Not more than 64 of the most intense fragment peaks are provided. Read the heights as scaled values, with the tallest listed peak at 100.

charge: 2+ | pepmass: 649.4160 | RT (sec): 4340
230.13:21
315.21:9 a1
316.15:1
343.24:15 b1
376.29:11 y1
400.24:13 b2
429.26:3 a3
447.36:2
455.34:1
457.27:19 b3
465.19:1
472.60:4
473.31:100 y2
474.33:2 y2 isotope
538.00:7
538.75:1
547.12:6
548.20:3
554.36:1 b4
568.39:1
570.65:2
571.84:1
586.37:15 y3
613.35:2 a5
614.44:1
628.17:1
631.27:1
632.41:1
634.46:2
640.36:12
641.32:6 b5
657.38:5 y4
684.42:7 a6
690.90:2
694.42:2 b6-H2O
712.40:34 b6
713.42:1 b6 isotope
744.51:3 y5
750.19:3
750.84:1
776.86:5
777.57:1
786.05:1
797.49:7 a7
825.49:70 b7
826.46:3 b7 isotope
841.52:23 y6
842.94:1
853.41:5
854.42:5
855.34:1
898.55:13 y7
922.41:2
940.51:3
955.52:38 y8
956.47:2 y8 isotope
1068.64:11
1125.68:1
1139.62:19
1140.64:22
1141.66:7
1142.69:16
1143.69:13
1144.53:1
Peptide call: (tmt)-LGGPSALPK(tmt)
Assignment confidence: firm
Alternatives: none in contention
Modifications: a TMT 6/10/11-plex tag on the N-terminus and a TMT 6/10/11-plex tag on K9 | Monoisotopic mass: 1296.8171 Da | Mass error: +0.3 ppm | Intensity explained: 68% | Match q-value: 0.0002 | From protein: Leucine-rich repeat-containing protein 58 (LRRC58, Q96CX6) | Protein positions: 103-111 | Stretches of unproven order: none

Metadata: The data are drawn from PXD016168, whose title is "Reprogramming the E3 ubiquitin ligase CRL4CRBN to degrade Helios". The biological material was derived from Homo sapiens. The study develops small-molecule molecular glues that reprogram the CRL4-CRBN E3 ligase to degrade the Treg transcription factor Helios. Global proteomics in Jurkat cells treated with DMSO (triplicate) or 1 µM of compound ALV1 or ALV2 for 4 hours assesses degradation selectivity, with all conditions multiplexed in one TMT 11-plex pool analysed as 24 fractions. Sample conditions: run type: fraction series; strain: Jurkat; material: cells; health: T-cell acute lymphoblastic leukemia cell line; time: 4 hours; tmt channels: vehicle (DMSO) x3, ALV1 1 µM, ALV2 1 µM; fraction: 1. enzyme=trypsin. Run on Orbitrap Fusion Lumos, fragmented with CID. MS2 resolution: low (0.5 m/z tolerance).